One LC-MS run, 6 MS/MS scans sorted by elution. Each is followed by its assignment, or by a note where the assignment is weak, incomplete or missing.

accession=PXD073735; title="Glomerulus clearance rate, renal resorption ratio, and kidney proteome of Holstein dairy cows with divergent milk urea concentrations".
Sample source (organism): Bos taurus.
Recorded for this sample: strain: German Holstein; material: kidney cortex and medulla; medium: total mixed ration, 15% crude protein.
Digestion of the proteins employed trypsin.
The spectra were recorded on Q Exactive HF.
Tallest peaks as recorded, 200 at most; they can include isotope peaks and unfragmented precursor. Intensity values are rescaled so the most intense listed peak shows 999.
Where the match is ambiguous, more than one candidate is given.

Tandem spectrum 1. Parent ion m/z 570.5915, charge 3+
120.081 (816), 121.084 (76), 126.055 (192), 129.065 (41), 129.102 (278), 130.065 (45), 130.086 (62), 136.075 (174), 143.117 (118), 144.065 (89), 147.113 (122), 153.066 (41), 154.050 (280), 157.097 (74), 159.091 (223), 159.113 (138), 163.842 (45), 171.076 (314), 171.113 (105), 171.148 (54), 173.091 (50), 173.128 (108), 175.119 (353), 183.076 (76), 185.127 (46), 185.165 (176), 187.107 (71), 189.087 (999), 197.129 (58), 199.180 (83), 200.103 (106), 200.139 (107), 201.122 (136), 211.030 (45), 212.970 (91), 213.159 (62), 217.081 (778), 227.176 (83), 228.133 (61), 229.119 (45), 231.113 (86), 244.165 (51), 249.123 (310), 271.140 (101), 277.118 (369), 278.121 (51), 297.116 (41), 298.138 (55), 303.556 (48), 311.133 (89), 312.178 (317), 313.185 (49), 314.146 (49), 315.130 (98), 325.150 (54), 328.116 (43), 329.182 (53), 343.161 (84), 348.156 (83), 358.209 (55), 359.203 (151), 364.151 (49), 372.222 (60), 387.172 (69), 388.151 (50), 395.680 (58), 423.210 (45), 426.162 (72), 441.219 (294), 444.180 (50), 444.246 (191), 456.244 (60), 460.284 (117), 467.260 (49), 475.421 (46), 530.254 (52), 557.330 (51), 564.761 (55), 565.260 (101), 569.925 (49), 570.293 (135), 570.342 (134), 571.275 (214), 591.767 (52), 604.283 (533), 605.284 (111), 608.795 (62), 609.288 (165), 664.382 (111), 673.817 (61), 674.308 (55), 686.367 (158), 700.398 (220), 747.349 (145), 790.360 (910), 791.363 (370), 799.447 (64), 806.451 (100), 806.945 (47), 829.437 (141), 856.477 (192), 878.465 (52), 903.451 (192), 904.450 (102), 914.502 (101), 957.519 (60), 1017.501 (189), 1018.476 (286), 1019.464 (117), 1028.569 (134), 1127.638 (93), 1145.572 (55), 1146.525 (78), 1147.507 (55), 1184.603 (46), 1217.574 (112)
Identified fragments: 175.119 [y1 +R], 312.178 [y2 +H], 441.219 [y3 +E], 604.283 [y4 +Y], 790.360 [y5 +W], 395.680 [y5^2], 903.451 [y6 +I], 1018.476 [y7 +N[+0.9840]], 1146.525 [y8 +Q], 1217.574 [y9 +A], 609.288 [y9^2], 673.817 [y10^2 +E], 747.349 [y11^2 +F], 217.081 [b2 +SE], 364.151 [b3 +F], 423.210 [y3-18], 387.172 [y5-17^2], 564.761 [y8-18^2], 565.260 [y8-17^2], 189.087 [a2], 200.103 [int AQ], 201.122 [int N[+0.9840]I-28], 229.119 [int N[+0.9840]I], 249.123 [int EF-28], 277.118 [int EF], 315.130 [int AQN[+0.9840]], 348.156 [int FEA], 120.081 [imm F], 136.075 [imm Y], 159.091 [imm W], 121.084 [imm F 13C], 278.121 [int EF 13C], 605.284 [y4 13C], 791.363 [y5 13C], 904.450 [y6 13C]
Shortlist:
1) SEFEAQN[+0.9840]IWYEHR | 0.85
2) SEFEAQ[+0.9840]NIWYEHR | 0.10
Intensity explained: 53%
Organism: Bos taurus

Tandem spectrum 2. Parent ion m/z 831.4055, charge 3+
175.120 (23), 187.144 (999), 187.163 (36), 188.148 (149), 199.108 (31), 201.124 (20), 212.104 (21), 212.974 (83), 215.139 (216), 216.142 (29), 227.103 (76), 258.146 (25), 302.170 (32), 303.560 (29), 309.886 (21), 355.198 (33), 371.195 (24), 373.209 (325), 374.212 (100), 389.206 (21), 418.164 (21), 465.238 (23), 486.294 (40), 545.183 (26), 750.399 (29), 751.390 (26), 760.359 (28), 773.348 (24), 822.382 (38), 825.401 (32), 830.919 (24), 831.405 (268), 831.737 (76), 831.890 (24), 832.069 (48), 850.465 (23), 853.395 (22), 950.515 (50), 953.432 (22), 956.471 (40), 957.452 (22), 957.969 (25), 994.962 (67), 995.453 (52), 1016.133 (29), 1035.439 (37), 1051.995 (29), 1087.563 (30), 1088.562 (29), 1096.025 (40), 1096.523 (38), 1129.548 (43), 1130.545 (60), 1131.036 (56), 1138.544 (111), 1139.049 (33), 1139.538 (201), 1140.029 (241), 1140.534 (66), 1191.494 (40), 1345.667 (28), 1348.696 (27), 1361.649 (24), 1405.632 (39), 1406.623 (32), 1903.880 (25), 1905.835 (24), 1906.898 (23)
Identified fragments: 373.209 [y3 +PEK], 486.294 [y4 +L], 750.399 [y6 +YT], 950.515 [y8 +TV], 1087.563 [y9 +H], 957.452 [y17^2], 1096.025 [y20^2 +GGY], 1139.538 [y21^2 +S], 215.139 [b2 +TI], 302.170 [b3 +S], 1035.439 [b10], 1405.632 [b14], 822.382 [b16^2 +HT], 1905.835 [b18 +VY], 953.432 [b18^2], 258.146 [y2-18], 355.198 [y3-18], 1130.545 [y21-18^2], 994.962 [b19-18^2], 187.144 [a2], 825.401 [precursor-18^3], 831.405 [precursor^3], 199.108 [int PE-28], 201.124 [int IS], 227.103 [int PE], 371.195 [int LAAD], 188.148 [a2 13C], 216.142 [b2 13C], 374.212 [y3 13C], 831.737 [precursor^3 13C], 832.069 [precursor^3 13C2], 1088.562 [y9 13C], 1096.523 [y20^2 13C], 1406.623 [b14 13C]
Shortlist:
1) TISGGYAEYALAADHTVYTLPEK + a sodium ion in place of a proton (+21.982 Da) (site open) | 0.90
Organism: Bos taurus

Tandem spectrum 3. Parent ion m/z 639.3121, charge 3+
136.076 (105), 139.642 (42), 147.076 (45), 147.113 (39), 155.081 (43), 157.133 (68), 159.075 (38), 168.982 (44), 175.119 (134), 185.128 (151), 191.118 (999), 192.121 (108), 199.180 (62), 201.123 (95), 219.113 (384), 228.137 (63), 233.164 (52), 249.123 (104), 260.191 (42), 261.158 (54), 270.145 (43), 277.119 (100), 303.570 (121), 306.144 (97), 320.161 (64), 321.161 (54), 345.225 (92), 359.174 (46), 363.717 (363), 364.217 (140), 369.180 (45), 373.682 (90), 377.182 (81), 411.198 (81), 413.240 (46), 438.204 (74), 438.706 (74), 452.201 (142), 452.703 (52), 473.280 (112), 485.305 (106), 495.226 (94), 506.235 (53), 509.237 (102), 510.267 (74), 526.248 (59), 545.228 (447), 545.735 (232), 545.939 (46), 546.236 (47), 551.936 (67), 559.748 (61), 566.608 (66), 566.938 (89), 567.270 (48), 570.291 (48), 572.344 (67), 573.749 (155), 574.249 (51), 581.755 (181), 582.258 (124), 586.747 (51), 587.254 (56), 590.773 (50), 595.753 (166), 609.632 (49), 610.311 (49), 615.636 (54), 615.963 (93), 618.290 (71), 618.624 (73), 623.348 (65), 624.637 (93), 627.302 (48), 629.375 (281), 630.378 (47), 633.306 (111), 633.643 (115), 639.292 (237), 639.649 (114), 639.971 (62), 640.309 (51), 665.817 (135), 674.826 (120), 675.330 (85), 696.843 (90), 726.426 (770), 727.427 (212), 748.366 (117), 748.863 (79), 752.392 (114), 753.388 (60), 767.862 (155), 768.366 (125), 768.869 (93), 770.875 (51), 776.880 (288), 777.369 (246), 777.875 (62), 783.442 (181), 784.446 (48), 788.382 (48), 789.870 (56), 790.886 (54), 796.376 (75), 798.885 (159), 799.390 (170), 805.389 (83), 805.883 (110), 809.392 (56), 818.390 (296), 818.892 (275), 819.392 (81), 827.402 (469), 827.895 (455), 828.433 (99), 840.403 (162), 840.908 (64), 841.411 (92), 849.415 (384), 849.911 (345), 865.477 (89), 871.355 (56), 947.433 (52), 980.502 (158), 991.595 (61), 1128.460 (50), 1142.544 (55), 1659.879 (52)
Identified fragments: 175.119 [y1 +R], 345.225 [y3 +IG], 473.280 [y4 +Q], 629.375 [y6 +GV], 726.426 [y7 +P], 363.717 [y7^2], 526.248 [y10^2 +AD[+37.9469]T], 590.773 [y11^2 +E], 696.843 [y13^2 +IV], 798.885 [y15^2 +GF], 849.415 [y16^2 +T], 566.608 [y16^3], 615.636 [y17^3 +F], 219.113 [b2 +AF], 320.161 [b3 +T], 377.182 [b4 +G], 581.755 [y11-18^2], 840.403 [y16-18^2], 359.174 [b4-18], 506.235 [b5-18], 191.118 [a2], 633.306 [precursor-18^3], 306.144 [int FTG], 413.240 [int IVEA], 192.121 [a2 13C], 364.217 [y7^2 13C], 566.938 [y16^3 13C], 567.270 [y16^3 13C2], 582.258 [y11-18^2 13C], 630.378 [y6 13C], 633.643 [precursor-18^3 13C], 727.427 [y7 13C], 799.390 [y15^2 13C], 840.908 [y16-18^2 13C], 841.411 [y16-18^2 13C2], 849.911 [y16^2 13C]
Shortlist:
1) AFTGFIVEADTPGVQIGR, carrying a calcium ion in place of two protons (+37.947 Da) at an undetermined site | 0.90
Organism: Bos taurus

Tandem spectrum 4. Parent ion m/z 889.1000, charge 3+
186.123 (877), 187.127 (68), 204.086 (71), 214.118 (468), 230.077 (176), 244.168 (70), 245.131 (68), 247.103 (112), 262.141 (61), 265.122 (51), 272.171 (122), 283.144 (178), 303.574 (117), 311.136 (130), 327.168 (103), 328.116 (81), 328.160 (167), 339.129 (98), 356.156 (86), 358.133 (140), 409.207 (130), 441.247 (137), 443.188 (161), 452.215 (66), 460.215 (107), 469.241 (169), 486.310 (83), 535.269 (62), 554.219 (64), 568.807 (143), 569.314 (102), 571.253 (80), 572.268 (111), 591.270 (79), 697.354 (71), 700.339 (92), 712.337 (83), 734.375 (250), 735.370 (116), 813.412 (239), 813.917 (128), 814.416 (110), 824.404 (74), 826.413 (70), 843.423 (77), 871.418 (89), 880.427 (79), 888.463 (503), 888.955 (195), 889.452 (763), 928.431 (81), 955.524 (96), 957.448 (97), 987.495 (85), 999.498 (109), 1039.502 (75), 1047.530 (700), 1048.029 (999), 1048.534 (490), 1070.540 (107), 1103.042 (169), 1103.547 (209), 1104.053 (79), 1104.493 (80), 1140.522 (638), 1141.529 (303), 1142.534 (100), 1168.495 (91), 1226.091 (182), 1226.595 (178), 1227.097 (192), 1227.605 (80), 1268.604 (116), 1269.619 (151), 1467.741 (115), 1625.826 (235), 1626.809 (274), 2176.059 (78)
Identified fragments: 262.141 [y2 +DK], 409.207 [y3 +F], 572.268 [y4 +Y], 700.339 [y5 +Q], 813.412 [y6 +I], 928.431 [y7 +D], 1140.522 [y9 +PD], 1268.604 [y10 +K], 1625.826 [y13 +PFL], 1047.530 [y18^2], 1226.091 [y21^2 +NDQ], 214.118 [b2 +NV], 328.160 [b3 +N], 443.188 [b4 +D], 571.253 [b5 +Q], 1103.042 [y19-17^2], 311.136 [b3-17], 554.219 [b5-17], 186.123 [a2], 230.077 [int ND], 328.116 [int PDD], 356.156 [int PSGN], 358.133 [int NDQ], 469.241 [int PSGNL], 486.310 [int PFLK], 187.127 [a2 13C], 814.416 [y6 13C], 1048.029 [y18^2 13C], 1048.534 [y18^2 13C2], 1103.547 [y19-17^2 13C], 1104.053 [y19-17^2 13C2], 1141.529 [y9 13C], 1142.534 [y9 13C2], 1226.595 [y21^2 13C], 1227.097 [y21^2 13C2], 1227.605 [y21^2 13C3]
Shortlist:
1) NVNDQPSGNLPFLKPDDIQYFDK isolated at M+1 | 0.65
2) NVNDQPSGN[+0.9840]LPFLKPDDIQYFDK | 0.20
Organism: Bos taurus

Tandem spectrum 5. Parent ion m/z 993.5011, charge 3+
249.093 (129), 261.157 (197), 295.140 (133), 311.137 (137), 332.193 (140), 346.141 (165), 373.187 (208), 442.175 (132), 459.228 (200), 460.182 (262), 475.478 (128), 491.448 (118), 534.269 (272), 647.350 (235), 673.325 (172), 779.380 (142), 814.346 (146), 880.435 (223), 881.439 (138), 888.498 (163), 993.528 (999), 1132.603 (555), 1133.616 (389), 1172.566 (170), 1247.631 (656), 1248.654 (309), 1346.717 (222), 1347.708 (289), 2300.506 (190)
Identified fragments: 261.157 [y2 +NK], 332.193 [y3 +A], 534.269 [y5 +MA], 647.350 [y6 +I], 888.498 [y8 +QI], 1132.603 [y10 +PF], 1247.631 [y11 +D], 1346.717 [y12 +V], 460.182 [b5], 1172.566 [b12], 442.175 [b5-18], 814.346 [b9-18], 346.141 [int PTM[+15.9949]], 373.187 [int PFQ], 459.228 [int PTM[+15.9949]I], 673.325 [int PTM[+15.9949]IVD], 1133.616 [y10 13C]
Shortlist:
1) AMEGAIDGSLINPTM[+15.9949]IVDPFQIIMAANK isolated at M+2 | 0.85
Intensity explained: 59%
Organism: Bos taurus

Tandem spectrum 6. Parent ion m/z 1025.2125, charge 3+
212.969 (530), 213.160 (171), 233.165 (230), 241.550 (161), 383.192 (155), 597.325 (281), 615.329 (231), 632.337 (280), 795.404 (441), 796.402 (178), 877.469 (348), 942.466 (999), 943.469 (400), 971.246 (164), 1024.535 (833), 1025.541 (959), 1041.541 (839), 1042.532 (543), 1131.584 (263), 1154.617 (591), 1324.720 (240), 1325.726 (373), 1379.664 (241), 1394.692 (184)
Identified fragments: 632.337 [y5], 795.404 [y6 +Y], 942.466 [y7 +F], 1041.541 [y8 +V], 1154.617 [y9 +L], 1324.720 [y11 +GI], 615.329 [b6], 877.469 [b8 +VY], 597.325 [b6-18], 213.160 [int VL], 383.192 [int PADV], 796.402 [y6 13C], 943.469 [y7 13C], 1325.726 [y11 13C]
Shortlist:
1) LAETTVVYPADVVLFEGILVFYSQEIR isolated at M+2 | 0.90
Intensity explained: 57%
Organism: Bos taurus